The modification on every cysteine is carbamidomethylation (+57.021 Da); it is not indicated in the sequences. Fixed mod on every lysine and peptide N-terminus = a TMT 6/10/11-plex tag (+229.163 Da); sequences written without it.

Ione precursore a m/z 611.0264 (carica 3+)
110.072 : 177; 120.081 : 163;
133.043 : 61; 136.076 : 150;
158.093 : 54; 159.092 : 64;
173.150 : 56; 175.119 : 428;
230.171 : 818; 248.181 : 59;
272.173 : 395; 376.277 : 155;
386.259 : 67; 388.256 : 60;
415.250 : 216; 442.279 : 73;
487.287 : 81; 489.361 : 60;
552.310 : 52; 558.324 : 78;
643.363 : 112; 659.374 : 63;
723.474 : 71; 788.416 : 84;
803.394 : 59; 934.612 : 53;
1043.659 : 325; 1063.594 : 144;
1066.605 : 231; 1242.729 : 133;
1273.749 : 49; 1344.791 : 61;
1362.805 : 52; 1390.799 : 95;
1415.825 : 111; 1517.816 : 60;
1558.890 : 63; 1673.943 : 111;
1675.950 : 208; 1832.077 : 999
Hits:
1) WAATEPKFPAVR: high
PTMs: only the fixed ones; Measured neutral mass: 1830.057 Da; Stretches of unproven order: P6-K7, P9-V11
Matched peaks:
Imm-F 120.081
y1-NH3 158.093
Imm-W 159.092
y1 175.119
intact tag 230.171
a1 388.256
y4 442.279
b2 487.287
b3 558.324
b4 659.374
b5 788.416
y7 1043.659
b7 1242.729
y9 1273.749
y10 1344.791
y11 1415.825

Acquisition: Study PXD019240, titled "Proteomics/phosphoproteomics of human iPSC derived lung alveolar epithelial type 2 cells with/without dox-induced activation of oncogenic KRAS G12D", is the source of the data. Biological source: Homo sapiens. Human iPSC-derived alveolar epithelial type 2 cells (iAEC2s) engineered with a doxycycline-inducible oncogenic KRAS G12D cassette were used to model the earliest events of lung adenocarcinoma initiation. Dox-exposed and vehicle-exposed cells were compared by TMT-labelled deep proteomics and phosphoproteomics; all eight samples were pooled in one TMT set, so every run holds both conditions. Recorded for this sample: strain: iPSC line with NKX2-1 GFP and SFTPC tdTomato reporters; material: iPSC-derived alveolar epithelial type 2 cells; genotype: doxycycline-inducible KRAS G12D in AAVS1; extract: whole proteome; tmt mix: doxycycline vs vehicle. Peptides were produced with trypsin as the protease. Recorded on Q Exactive HF-X. Fragment m/z values are singly charged equivalents where a charge could be assigned, and as recorded otherwise.